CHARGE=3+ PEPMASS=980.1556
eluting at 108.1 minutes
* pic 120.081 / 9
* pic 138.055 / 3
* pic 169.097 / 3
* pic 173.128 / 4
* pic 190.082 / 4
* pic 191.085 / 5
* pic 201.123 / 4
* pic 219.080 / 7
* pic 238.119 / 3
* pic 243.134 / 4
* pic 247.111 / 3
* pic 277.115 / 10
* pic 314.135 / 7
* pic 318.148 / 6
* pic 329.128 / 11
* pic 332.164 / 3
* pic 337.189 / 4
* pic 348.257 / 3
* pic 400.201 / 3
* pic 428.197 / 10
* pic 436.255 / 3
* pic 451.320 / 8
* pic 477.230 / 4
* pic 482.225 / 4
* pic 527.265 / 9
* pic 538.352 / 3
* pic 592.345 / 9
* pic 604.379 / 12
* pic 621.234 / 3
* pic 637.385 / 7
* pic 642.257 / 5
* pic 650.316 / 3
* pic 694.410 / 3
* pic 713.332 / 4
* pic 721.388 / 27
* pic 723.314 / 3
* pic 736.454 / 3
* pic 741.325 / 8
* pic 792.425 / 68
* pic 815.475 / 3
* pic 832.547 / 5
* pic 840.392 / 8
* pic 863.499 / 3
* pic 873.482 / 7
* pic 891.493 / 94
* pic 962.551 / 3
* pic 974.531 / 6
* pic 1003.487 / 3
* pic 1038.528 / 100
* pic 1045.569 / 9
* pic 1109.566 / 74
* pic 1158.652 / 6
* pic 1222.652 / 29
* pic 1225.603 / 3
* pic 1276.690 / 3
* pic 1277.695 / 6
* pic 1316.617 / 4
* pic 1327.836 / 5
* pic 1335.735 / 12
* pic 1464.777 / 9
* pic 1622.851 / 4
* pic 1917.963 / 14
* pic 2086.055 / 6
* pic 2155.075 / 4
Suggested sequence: (tmtpro)-MGVEAVM(ox)ALLEGTPDTPAC(cam)VVSLSGN, 99%
PTMs: a TMTpro tag on the N-terminus, oxidation on M7 and carbamidomethylation on C19
Formula: C118[13C]7H209N29[15N]2O43S3
Calculated mass: 2937.4458 Da
Error: -0.3 ppm
Share of listed intensity explained: 83%
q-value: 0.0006
Source protein: ATP-dependent 6-phosphofructokinase, muscle type (Pfkm, P47858)
Protein's organism: Rattus norvegicus
Neutral mass: 2937.445 Da
Specificity: one end was not made by the enzyme
Matched peaks:
169.097: internal PA
173.128: internal SL-CO
190.082: y2
191.085: internal M(ox)A-CO
201.123: internal SL
219.080: internal M(ox)A
243.134: internal LE
247.111: internal VM(ox)
277.115: y3
314.135: internal TPD
318.148: internal AVM(ox)
329.128: internal PAC(cam)
332.164: internal M(ox)AL
428.197: internal PAC(cam)V
436.255: b1
477.230: y5
482.225: internal PDTPA
527.265: internal PAC(cam)VV
592.345: b3
642.257: internal PDTPAC(cam)
721.388: b4
792.425: b5
863.499: a6
873.482: b6-H2O
891.493: b6
974.531: b7-CH4SO
1003.487: y10
1038.528: b7
1045.569: b8-CH4SO
1109.566: b8
1158.652: b9-CH4SO
1222.652: b9
1316.617: y13
1335.735: b10
1464.777: b11
1622.851: b13
1917.963: b16-H2O
2086.055: b18-H2O

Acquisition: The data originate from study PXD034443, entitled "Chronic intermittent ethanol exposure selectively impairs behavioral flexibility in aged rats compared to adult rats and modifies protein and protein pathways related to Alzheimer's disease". The sample comes from Rattus norvegicus. The sample: material: hippocampus; time: young adult (8 weeks old at start); tmt mix: ethanol gavage and water gavage rats; fraction: 5. Protein digestion was performed with trypsin. The data come from Q Exactive HF.